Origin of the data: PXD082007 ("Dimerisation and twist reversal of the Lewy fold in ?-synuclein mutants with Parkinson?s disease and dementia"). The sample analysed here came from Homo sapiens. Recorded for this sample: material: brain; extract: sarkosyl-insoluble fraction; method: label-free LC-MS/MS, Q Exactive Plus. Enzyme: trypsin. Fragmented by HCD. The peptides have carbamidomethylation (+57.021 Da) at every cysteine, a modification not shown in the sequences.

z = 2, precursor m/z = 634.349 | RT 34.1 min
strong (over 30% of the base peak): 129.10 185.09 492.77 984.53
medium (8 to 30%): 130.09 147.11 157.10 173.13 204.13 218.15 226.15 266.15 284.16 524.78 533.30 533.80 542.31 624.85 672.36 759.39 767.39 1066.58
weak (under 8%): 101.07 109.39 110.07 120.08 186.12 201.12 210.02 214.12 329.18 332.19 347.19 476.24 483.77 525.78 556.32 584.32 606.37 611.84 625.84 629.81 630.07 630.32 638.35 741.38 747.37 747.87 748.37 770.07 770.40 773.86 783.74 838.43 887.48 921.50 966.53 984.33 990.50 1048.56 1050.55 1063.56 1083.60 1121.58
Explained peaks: 147.11 -> y1+, 218.15 -> y2+, 347.19 -> y3+, 476.24 -> y4+, 672.36 -> y6+, 759.39 -> y7+, 887.48 -> y8+, 984.53 -> y9+, 492.77 -> y9++, 1083.60 -> y10+, 542.31 -> y10++, 185.09 -> b2+, 284.16 -> b3+, 921.50 -> b9+, 1050.55 -> b10+, 525.78 -> b10++, 1121.58 -> b11+, 129.10 -> y1-H2O+, 130.09 -> y1-NH3+, 201.12 -> y2-NH3+, 329.18 -> y3-H2O+, 741.38 -> y7-H2O+, 966.53 -> y9-H2O+, 483.77 -> y9-H2O++, 1066.58 -> y10-NH3+, 533.30 -> y10-H2O++, 533.80 -> y10-NH3++, 266.15 -> b3-H2O+, 157.10 -> a2+, 226.15 -> PK internal, 638.35 -> PKSPVE internal
Best match: SPVPKSPVEEAK
Estimated probability: 99%
Other possibilities: nothing close
Formula: C56H94N14O19; Calculated monoisotopic mass: 1266.6820 Da; Species: Homo sapiens